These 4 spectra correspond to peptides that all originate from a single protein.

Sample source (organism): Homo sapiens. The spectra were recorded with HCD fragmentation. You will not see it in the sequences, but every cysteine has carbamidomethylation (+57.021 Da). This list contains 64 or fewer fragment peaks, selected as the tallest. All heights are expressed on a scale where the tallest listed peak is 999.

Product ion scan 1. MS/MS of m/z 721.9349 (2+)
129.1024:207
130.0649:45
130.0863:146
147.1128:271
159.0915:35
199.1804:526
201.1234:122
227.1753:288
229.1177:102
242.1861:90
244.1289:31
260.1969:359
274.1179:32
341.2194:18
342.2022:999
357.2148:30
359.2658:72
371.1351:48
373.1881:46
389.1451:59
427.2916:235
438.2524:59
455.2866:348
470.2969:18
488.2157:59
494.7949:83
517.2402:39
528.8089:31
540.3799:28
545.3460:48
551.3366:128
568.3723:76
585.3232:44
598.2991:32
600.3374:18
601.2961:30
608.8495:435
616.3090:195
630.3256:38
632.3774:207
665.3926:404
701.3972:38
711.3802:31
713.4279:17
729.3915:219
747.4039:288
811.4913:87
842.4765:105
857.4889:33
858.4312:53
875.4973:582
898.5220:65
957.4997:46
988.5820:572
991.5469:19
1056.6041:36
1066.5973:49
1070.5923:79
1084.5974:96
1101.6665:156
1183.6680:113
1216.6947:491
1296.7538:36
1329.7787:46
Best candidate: ILDIIKDSWVLK (near certain)
Interpreted peaks: 342.20: b3, 875.50: y7, 988.58: y8, 199.18: a2, 1216.69: y10, 608.85: y10^2, 665.39: y11^2, 260.20: y2, 455.29: b4, 227.18: b2, 747.40: y6, 147.11: y1, 427.29: a4, 729.39: y6-18, 129.10: y1-18, 632.38: y5, 1101.67: y9, 130.09: y1-17, 551.34: y9^2, 201.12: int(LD-28), 1183.67: b10, 229.12: int(LD), 1084.60: b9, 242.19: y2-18, 811.49: b7, 494.79: y8^2, 568.37: b5, 359.27: y3, 898.52: b8, 389.15: int(DSW), 438.25: y7^2, 488.22: int(DSWV), 1066.60: b9-18, 545.35: y4, 371.14: int(DSW-18), 1329.78: y11, 373.19: int(SWV), 517.24: int(KDSW), 1296.75: b11, 1056.60: a9, 159.09: imm. W, 857.49: y7-18, 274.12: int(SW), 244.13: int(KD), 357.21: int(IKD), 600.34: y10-17^2, 470.30: int(DIIK), 713.43: prec-17^2

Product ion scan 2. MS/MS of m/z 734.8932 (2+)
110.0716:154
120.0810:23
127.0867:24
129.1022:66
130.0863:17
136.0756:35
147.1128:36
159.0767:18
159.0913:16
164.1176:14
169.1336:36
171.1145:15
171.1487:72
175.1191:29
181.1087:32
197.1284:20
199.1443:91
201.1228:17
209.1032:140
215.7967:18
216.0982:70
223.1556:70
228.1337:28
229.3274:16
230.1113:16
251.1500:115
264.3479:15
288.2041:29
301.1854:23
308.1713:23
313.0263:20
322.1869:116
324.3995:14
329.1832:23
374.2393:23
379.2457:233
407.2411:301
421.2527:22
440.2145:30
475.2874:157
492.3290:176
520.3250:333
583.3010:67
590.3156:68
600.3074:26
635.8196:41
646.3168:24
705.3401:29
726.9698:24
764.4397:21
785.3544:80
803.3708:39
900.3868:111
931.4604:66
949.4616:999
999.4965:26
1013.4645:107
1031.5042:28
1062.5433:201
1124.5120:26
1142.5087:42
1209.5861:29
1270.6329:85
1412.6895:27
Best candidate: VVAHLPFDDTNLK (near certain)
Interpreted peaks: 949.46: y8, 520.33: b5, 407.24: b4, 379.25: a4, 1062.54: y9, 492.33: a5, 475.29: y4, 110.07: imm. H, 209.10: int(AH), 322.19: int(AHL), 251.15: int(HL), 199.14: b2, 1270.63: y11, 171.15: a2, 216.10: int(TN), 223.16: int(HL-28), 590.32: y5, 129.10: y1-18, 931.46: y8-18, 635.82: y11^2, 147.11: y1, 181.11: int(AH-28), 1209.59: b11, 705.34: y6, 228.13: int(NL), 600.31: y10^2, 374.24: y3, 329.18: int(TNL), 120.08: imm. F, 308.17: int(VAH), 421.25: int(VAHL), 764.44: b7, 130.09: y1-17, 171.11: int(VA)

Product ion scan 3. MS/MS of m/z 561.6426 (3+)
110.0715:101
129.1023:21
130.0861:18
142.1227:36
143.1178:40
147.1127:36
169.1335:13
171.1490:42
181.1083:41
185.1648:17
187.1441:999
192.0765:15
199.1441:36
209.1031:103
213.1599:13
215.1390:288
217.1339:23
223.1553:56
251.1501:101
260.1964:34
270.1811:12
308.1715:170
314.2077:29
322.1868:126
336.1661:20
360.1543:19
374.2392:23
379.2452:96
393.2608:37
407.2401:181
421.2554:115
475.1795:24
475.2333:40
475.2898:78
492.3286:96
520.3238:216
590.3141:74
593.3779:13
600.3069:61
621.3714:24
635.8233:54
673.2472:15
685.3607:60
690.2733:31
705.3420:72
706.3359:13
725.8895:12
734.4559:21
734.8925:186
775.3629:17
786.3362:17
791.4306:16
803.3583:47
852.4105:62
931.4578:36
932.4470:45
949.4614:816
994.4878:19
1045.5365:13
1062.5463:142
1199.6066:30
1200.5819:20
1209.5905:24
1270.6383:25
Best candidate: TLVVAHLPFDDTNLK (near certain)
Interpreted peaks: 187.14: a2, 949.46: y8, 215.14: b2, 734.89: y13^2, 407.24: int(VVAH), 308.17: int(VAH), 1062.55: y9, 322.19: int(AHL), 421.26: int(VAHL), 209.10: int(AH), 251.15: int(HL), 110.07: imm. H, 475.29: y4, 590.31: y5, 705.34: y6, 852.41: y7, 600.31: y10^2, 685.36: y12^2, 223.16: int(HL-28), 635.82: y11^2, 171.15: int(VV-28), 181.11: int(AH-28), 475.23: y8^2, 147.11: y1, 199.14: int(VV), 931.46: y8-18, 260.20: y2, 690.27: int(PFDDTN), 1199.61: y10, 314.21: b3, 1270.64: y11, 475.18: int(PFDD), 621.37: b6, 374.24: y3, 734.46: b7, 129.10: y1-18, 360.15: int(PFD), 130.09: y1-17, 185.16: int(LV-28), 791.43: y14^2, 213.16: int(LV), 593.38: a6, 270.18: int(VVA), 725.89: y13-18^2

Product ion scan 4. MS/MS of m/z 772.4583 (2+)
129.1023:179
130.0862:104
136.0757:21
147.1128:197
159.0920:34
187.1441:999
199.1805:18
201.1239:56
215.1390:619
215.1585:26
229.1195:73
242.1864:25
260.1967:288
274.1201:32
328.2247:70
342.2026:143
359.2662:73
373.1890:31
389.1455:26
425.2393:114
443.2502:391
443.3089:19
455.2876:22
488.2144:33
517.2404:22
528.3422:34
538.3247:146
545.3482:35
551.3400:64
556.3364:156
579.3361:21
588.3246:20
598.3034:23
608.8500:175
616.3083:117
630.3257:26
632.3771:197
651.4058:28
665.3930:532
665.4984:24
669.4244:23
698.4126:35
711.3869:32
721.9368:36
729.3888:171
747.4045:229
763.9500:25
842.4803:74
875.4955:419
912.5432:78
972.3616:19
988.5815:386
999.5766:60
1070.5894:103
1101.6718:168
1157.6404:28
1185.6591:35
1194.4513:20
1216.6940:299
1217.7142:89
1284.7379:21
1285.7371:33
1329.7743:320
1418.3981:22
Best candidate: TILDIIKDSWVLK (near certain)
Interpreted peaks: 187.14: a2, 215.14: b2, 665.39: y11^2, 875.50: y7, 443.25: b4, 988.58: y8, 1329.77: y11, 1216.69: y10, 260.20: y2, 747.40: y6, 147.11: y1, 632.38: y5, 129.10: y1-18, 608.85: y10^2, 729.39: y6-18, 1101.67: y9, 556.34: b5, 538.32: b5-18, 342.20: int(ILD), 425.24: b4-18, 130.09: y1-17, 912.54: b8, 229.12: int(LD), 359.27: y3, 328.22: b3, 551.34: y9^2, 999.58: b9, 201.12: int(LD-28), 721.94: y12^2, 1185.66: b10, 545.35: y4, 159.09: imm. W, 528.34: a5, 488.21: int(DSWV), 274.12: int(SW), 373.19: int(SWV), 651.41: b6-18, 389.15: int(DSW), 242.19: y2-18, 763.95: prec-17^2, 669.42: b6, 455.29: int(ILDI), 517.24: int(KDSW), 1284.74: b11

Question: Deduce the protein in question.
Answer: Testis-specific serine/threonine-protein kinase 4 (TSSK4, Q6SA08).

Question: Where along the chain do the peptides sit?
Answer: TLVVAHLPFDDTNLK (231-245), VVAHLPFDDTNLK (233-245), TILDIIKDSWVLK (283-295), ILDIIKDSWVLK (284-295).

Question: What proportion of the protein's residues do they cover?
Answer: Residue count: 28 covered of 328 total (9%).